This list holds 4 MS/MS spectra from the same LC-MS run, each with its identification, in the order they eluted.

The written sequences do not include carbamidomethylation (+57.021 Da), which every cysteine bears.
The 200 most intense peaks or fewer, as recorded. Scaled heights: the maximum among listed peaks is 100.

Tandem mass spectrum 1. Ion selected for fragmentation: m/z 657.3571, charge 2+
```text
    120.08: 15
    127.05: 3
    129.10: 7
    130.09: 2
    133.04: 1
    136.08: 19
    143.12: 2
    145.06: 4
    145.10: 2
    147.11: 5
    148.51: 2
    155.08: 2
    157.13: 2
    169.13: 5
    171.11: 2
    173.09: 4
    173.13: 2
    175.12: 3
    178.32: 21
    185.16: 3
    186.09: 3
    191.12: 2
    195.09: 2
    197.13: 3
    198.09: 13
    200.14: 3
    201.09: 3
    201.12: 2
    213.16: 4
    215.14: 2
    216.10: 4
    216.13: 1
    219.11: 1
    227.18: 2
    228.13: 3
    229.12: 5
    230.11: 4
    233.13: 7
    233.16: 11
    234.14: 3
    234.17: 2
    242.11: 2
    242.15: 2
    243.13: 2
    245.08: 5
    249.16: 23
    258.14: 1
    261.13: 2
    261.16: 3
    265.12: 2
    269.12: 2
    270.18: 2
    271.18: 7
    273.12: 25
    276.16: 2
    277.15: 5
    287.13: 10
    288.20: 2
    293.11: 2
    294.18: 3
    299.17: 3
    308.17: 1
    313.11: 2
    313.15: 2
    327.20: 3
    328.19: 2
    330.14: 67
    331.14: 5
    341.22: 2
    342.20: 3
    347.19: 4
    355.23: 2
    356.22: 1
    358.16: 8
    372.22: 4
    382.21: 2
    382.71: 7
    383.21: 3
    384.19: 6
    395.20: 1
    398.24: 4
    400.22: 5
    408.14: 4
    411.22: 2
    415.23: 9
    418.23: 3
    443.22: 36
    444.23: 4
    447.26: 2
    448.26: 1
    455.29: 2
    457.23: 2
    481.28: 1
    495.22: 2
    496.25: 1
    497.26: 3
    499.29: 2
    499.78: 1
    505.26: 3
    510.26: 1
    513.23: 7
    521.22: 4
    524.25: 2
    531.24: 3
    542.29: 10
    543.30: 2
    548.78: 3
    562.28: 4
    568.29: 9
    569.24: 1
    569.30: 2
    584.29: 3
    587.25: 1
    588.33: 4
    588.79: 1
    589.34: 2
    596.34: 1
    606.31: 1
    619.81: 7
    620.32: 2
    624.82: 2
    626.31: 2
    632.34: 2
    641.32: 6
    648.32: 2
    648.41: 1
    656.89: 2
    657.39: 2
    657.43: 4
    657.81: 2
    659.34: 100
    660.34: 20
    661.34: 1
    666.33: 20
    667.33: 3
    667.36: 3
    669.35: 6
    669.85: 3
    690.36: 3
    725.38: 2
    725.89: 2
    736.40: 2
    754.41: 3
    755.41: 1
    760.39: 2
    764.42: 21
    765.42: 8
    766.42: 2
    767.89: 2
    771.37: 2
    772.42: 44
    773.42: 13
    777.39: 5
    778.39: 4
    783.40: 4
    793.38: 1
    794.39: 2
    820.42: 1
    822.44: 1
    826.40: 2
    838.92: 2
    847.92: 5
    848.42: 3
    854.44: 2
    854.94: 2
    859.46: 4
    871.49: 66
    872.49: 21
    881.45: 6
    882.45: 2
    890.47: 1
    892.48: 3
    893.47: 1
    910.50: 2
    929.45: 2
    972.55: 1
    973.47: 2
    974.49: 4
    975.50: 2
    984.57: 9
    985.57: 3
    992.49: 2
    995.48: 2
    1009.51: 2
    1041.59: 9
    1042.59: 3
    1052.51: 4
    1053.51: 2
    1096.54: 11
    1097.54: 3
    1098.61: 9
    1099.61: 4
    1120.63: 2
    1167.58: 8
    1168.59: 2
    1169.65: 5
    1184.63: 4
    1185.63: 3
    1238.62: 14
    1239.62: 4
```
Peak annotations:
mz,ion
147.11,y1+ +K
276.16,y2+ +E
347.19,y3+ +A
418.23,y4+ +A
505.26,y5+ +S
562.28,y6+ +G
659.34,y7+ +P
772.42,y8+ +L
871.49,y9+ +V
984.57,y10+ +I
1041.59,y11+ +G
1098.61,y12+ +G
1169.65,y13+ +A
145.06,b1+ +(carb)-T
216.10,b2+ +A
273.12,b3+ +G
330.14,b4+ +G
443.22,b5+ +I
542.29,b6+ +V
129.10,y1-H2O+
130.09,y1-NH3+
258.14,y2-H2O+
400.22,y4-H2O+
641.32,y7-H2O+
754.41,y8-H2O+
198.09,b2-H2O+
415.23,a5+
143.12,int. GI-CO
155.08,int. PG
171.11,int. GI
173.09,int. AE-CO
185.16,int. IV-CO
186.09,int. AGG
201.09,int. AE
213.16,int. IV
228.13,int. GGI
230.11,int. SAA
242.11,int. PGS
270.18,int. GIV
287.13,int. GSAA
299.17,int. AGGI
313.15,int. PGSA
327.20,int. GGIV
384.19,int. PGSAA
513.23,int. PGSAAE
331.14,b4+ isotope
444.23,b5+ isotope
543.30,b6+ isotope
660.34,y7+ isotope
661.34,y7+ 2nd isotope
755.41,y8-H2O+ isotope
773.42,y8+ isotope
872.49,y9+ isotope
985.57,y10+ isotope
1042.59,y11+ isotope
1099.61,y12+ isotope
Ranked matches:
1) (carb)-TAGGIVLPGSAAEK: 0.90
Modifications: carbamylation on the N-terminus; Theoretical neutral mass: 1312.6987 Da; Precursor error: +0.7 ppm

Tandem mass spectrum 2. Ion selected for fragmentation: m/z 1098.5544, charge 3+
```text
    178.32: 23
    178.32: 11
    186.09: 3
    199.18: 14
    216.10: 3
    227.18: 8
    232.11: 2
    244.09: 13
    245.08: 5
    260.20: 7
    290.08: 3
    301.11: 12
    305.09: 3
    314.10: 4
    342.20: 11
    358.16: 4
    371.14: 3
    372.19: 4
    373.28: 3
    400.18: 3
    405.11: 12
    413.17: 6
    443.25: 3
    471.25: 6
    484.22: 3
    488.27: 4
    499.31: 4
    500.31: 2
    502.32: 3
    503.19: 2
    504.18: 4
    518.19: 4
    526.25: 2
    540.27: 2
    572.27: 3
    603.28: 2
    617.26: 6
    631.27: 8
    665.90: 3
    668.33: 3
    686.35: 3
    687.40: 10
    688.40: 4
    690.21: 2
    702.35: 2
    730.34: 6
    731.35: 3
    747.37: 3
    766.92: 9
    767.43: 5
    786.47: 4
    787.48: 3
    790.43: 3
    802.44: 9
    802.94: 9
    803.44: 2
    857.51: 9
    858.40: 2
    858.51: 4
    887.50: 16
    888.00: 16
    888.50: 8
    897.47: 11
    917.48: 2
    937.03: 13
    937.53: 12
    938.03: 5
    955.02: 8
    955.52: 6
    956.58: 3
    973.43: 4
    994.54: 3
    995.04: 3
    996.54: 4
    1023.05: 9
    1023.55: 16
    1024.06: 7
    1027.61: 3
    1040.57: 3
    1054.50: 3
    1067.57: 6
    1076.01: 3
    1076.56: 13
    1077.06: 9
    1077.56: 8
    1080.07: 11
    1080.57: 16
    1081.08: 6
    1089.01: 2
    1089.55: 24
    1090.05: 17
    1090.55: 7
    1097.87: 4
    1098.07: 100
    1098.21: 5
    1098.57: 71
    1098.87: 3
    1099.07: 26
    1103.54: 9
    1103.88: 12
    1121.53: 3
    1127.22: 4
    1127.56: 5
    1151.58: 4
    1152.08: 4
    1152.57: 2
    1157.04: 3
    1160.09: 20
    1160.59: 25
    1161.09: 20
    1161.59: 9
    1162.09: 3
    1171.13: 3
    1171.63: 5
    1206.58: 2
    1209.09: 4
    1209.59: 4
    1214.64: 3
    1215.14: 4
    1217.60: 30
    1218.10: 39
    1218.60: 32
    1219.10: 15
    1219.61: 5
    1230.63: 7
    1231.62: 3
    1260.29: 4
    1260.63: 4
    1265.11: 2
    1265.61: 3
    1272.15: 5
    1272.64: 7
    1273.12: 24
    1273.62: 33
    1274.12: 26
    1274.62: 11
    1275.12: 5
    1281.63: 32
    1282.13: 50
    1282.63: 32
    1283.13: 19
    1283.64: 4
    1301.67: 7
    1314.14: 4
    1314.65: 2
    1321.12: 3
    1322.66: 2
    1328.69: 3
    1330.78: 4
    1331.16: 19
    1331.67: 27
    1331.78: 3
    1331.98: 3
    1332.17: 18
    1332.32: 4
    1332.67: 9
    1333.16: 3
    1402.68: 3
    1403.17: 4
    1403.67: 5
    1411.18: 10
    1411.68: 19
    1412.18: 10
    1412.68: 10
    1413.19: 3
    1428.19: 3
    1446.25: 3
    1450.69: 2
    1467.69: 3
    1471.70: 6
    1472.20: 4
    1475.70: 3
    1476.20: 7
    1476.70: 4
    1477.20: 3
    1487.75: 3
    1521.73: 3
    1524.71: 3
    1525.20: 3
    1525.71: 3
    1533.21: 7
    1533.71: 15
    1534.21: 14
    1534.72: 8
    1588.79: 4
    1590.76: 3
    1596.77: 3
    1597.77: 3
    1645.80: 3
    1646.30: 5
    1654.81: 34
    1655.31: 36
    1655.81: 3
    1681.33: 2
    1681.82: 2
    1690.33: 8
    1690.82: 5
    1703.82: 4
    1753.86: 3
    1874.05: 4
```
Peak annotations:
mz,ion
260.20,y2+ +LK
373.28,y3+ +I
502.32,y4+ +E
687.40,y6+ +GQ
786.47,y7+ +V
857.51,y8+ +A
956.58,y9+ +V
1027.61,y10+ +A
1330.78,y12+ +RF
665.90,y12++
766.92,y14++ +SD
802.44,y15++ +A
887.50,y17++ +GL
937.03,y18++ +V
994.54,y19++ +D
1023.05,y20++ +G
1080.07,y21++ +N
1160.09,y22++ +C
1217.60,y23++ +D
227.18,b2+ +LL
342.20,b3+ +D
471.25,b4+ +E
631.27,b5+ +C
730.34,b6+ +V
1151.58,y22-NH3++
1209.09,y23-NH3++
1272.64,y24-H2O++
1402.68,y26-NH3++
1524.71,y28-NH3++
199.18,a2+
443.25,a4+
603.28,a5+
702.35,a6+
186.09,int. GQ
245.08,int. DE
290.08,int. EC
358.16,int. LDE
405.11,int. DEC
504.18,int. DECV
518.19,int. LDEC
688.40,y6+ isotope
731.35,b6+ isotope
767.43,y14++ isotope
787.48,y7+ isotope
802.94,y15++ isotope
803.44,y15++ 2nd isotope
858.51,y8+ isotope
888.00,y17++ isotope
888.50,y17++ 2nd isotope
937.53,y18++ isotope
938.03,y18++ 2nd isotope
995.04,y19++ isotope
1023.55,y20++ isotope
1024.06,y20++ 2nd isotope
1080.57,y21++ isotope
1081.08,y21++ 2nd isotope
1152.08,y22-NH3++ isotope
1152.57,y22-NH3++ 2nd isotope
1160.59,y22++ isotope
1161.09,y22++ 2nd isotope
1161.59,y22++ 3rd isotope
1209.59,y23-NH3++ isotope
1218.10,y23++ isotope
1218.60,y23++ 2nd isotope
1219.10,y23++ 3rd isotope
1331.78,y12+ isotope
1525.20,y28-NH3++ isotope
1525.71,y28-NH3++ 2nd isotope
Ranked matches:
1) LLDECVKDCNGDVGLASDRFAVAVGQEILK isolated at M+2: 0.99
Modifications: only the fixed ones; Theoretical neutral mass: 3290.6275 Da

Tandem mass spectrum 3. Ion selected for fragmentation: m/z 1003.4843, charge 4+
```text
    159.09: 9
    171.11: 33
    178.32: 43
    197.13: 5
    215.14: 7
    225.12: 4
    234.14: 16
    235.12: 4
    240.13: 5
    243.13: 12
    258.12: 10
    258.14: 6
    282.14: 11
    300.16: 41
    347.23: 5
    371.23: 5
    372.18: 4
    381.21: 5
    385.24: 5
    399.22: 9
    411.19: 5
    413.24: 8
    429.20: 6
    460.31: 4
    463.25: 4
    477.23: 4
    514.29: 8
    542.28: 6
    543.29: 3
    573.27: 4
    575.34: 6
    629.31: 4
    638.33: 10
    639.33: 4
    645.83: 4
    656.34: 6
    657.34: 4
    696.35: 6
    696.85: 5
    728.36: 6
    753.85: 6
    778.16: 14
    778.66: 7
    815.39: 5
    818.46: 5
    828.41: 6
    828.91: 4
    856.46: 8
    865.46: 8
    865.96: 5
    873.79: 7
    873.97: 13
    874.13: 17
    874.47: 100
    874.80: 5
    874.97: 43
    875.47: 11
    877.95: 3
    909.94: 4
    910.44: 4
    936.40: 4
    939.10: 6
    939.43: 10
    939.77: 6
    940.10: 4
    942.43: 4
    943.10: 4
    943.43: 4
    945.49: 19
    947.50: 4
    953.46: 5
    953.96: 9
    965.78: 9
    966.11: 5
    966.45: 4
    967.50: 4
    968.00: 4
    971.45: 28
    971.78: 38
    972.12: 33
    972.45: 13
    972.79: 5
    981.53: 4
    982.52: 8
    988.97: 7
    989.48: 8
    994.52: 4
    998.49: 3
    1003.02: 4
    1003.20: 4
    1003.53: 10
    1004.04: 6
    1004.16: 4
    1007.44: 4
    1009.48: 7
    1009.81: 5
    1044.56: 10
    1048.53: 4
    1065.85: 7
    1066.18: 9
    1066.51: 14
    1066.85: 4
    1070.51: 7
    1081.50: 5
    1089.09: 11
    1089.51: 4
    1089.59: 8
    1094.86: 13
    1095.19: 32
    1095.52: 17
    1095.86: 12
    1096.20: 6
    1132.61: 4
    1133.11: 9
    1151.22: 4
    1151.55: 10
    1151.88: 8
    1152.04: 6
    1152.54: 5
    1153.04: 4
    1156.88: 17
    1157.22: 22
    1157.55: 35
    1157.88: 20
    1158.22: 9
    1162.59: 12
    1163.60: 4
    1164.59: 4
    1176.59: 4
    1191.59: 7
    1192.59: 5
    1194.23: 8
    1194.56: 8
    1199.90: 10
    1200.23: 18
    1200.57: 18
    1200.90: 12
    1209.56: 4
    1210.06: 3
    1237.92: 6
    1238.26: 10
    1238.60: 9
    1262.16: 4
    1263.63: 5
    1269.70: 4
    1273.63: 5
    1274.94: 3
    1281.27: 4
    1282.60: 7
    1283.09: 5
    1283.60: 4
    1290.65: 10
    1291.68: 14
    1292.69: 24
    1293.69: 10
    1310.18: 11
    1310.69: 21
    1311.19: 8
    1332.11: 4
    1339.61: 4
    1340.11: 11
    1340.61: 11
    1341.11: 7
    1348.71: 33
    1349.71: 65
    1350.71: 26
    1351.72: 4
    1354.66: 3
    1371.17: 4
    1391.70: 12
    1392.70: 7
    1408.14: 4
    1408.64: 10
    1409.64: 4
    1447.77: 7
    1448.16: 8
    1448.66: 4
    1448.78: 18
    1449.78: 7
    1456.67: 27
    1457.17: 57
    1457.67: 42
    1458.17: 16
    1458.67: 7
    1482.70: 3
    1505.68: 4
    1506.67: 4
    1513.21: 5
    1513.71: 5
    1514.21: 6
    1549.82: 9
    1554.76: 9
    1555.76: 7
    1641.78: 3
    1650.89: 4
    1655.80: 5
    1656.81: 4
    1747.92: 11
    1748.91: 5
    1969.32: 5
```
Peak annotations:
mz,ion
234.14,y2+ +SK
347.23,y3+ +L
460.31,y4+ +L
575.34,y5+ +D
818.46,y7+ +KD
1162.59,y10+ +SEQ
1290.65,y11+ +Q
645.83,y11++
1391.70,y12+ +T
696.35,y12++
1554.76,y13+ +Y
1655.80,y14+ +T
828.41,y14++
909.94,y15++ +Y
953.46,y16++ +S
988.97,y17++ +A
1070.51,y18++ +Y
1282.60,y21++ +FNY
1339.61,y22++ +N
1408.14,y23++ +H
939.10,y23+++
1456.67,y24++ +P
971.45,y24+++
1513.21,y25++ +L
1065.85,y27+++ +GL
1641.78,y28++ +S
1094.86,y28+++
1156.88,y29+++ +W
1199.90,y30+++ +E
171.11,b2+ +GL
300.16,b3+ +E
413.24,b4+ +L
542.28,b5+ +E
728.36,b6+ +W
815.39,b7+ +S
1273.63,y11-NH3+
1448.16,y24-NH3++
282.14,b3-H2O+
385.24,a4+
514.29,a5+
240.13,int. SGL-H2O
258.14,int. SGL
371.23,int. SGLL
372.18,int. ELE
159.09,W immonium
543.29,b5+ isotope
696.85,y12++ isotope
828.91,y14++ isotope
910.44,y15++ isotope
939.43,y23+++ isotope
939.77,y23+++ 2nd isotope
940.10,y23+++ 3rd isotope
953.96,y16++ isotope
971.78,y24+++ isotope
972.12,y24+++ 2nd isotope
972.45,y24+++ 3rd isotope
989.48,y17++ isotope
1066.18,y27+++ isotope
1066.51,y27+++ 2nd isotope
1066.85,y27+++ 3rd isotope
1095.19,y28+++ isotope
1095.52,y28+++ 2nd isotope
1095.86,y28+++ 3rd isotope
1157.22,y29+++ isotope
1157.55,y29+++ 2nd isotope
1157.88,y29+++ 3rd isotope
1163.60,y10+ isotope
1164.59,y10+ 2nd isotope
1200.23,y30+++ isotope
1200.57,y30+++ 2nd isotope
1200.90,y30+++ 3rd isotope
1283.09,y21++ isotope
1283.60,y21++ 2nd isotope
1340.11,y22++ isotope
1340.61,y22++ 2nd isotope
1341.11,y22++ 3rd isotope
1392.70,y12+ isotope
1408.64,y23++ isotope
1448.66,y24-NH3++ isotope
1457.17,y24++ isotope
1457.67,y24++ 2nd isotope
1458.17,y24++ 3rd isotope
1513.71,y25++ isotope
1514.21,y25++ 2nd isotope
1555.76,y13+ isotope
1656.81,y14+ isotope
Ranked matches:
1) GLELEWSGLLPHNFNYYASYTYTQSEQKDDLLSK isolated at M+1: 0.98
Modifications: none; Theoretical neutral mass: 4008.9058 Da

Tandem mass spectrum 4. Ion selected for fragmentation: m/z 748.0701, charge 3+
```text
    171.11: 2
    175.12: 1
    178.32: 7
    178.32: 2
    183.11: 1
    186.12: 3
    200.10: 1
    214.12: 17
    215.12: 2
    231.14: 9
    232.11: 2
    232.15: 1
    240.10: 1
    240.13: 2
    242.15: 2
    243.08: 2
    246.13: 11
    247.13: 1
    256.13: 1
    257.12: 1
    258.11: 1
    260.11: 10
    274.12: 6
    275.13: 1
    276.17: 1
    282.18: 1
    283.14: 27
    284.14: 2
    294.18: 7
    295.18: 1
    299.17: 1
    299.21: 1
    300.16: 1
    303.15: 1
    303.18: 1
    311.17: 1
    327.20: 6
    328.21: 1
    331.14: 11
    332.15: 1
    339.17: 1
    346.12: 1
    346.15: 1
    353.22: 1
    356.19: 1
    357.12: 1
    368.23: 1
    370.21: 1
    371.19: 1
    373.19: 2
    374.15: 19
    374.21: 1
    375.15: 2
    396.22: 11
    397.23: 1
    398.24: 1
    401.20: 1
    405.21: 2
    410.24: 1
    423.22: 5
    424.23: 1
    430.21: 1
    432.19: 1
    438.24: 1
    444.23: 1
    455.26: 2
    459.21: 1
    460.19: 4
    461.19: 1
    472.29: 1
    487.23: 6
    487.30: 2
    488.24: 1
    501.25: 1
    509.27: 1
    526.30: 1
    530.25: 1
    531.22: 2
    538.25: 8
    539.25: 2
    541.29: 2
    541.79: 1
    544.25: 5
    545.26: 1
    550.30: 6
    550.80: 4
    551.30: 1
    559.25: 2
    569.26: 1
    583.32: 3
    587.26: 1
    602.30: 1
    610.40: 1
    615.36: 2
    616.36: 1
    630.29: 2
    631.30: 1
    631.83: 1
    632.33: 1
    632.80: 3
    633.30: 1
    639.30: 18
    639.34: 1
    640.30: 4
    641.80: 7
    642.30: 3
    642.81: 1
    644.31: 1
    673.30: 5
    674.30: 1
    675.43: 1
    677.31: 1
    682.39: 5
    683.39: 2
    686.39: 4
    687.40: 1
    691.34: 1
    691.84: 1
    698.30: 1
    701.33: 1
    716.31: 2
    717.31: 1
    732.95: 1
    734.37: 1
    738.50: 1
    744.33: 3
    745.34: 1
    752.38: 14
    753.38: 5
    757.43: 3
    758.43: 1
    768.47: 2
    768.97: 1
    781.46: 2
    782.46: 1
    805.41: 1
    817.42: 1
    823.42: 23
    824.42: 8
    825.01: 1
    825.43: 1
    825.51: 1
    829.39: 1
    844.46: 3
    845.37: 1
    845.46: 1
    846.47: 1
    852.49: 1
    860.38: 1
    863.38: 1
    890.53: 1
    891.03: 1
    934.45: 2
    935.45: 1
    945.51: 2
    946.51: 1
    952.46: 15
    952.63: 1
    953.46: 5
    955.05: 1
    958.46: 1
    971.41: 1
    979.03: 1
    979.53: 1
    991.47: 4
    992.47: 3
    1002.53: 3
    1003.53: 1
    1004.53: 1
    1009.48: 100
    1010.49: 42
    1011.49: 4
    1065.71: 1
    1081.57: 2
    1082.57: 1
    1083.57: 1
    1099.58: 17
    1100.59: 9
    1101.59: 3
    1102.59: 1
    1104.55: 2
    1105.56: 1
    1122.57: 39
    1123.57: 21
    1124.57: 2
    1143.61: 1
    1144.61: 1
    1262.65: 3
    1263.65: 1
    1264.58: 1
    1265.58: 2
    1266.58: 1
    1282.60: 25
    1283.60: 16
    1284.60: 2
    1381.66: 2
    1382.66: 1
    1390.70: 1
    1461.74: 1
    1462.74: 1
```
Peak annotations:
mz,ion
175.12,y1+ +R
303.18,y2+ +Q
374.21,y3+ +A
487.30,y4+ +L
615.36,y5+ +Q
686.39,y6+ +A
757.43,y7+ +A
844.46,y8+ +S
945.51,y9+ +T
1002.53,y10+ +G
1099.58,y11+ +P
550.30,y11++
1262.65,y12+ +Y
631.83,y12++
1390.70,y13+ +Q
1461.74,y14+ +A
639.34,y18+++
214.12,b2+ +(carb)-GI
327.20,b3+ +L
455.26,b4+ +Q
583.32,b5+ +Q
682.39,b6+ +V
781.46,b7+ +V
852.49,b8+ +A
1143.61,b10+ +QY
1081.57,y11-H2O+
541.29,y11-H2O++
438.24,b4-NH3+
186.12,a2+
299.21,a3+
215.12,b2+ isotope
328.21,b3+ isotope
541.79,y11-H2O++ isotope
550.80,y11++ isotope
551.30,y11++ 2nd isotope
616.36,y5+ isotope
632.33,y12++ isotope
683.39,b6+ isotope
687.40,y6+ isotope
758.43,y7+ isotope
782.46,b7+ isotope
845.46,y8+ isotope
846.47,y8+ 2nd isotope
946.51,y9+ isotope
1003.53,y10+ isotope
1004.53,y10+ 2nd isotope
1082.57,y11-H2O+ isotope
1083.57,y11-H2O+ 2nd isotope
1100.59,y11+ isotope
1101.59,y11+ 2nd isotope
1102.59,y11+ 3rd isotope
1144.61,b10+ isotope
1263.65,y12+ isotope
1462.74,y14+ isotope
Ranked matches:
1) (carb)-GILQQVVAQYPGTSAAQLAQR: 0.90
Modifications: carbamylation on the N-terminus; Theoretical neutral mass: 2241.1866 Da; Precursor error: +0.8 ppm

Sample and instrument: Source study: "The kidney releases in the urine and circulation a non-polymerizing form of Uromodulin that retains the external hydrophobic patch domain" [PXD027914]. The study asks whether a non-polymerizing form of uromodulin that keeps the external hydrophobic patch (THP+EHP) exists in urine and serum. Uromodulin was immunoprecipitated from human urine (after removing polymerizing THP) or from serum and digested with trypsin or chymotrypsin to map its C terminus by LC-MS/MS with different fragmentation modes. Sample conditions: organism: Homo sapiens; method: Orbitrap Fusion Lumos, trypsin digest, EThcD. enzyme=trypsin. For these spectra the fragmentation method was HCD.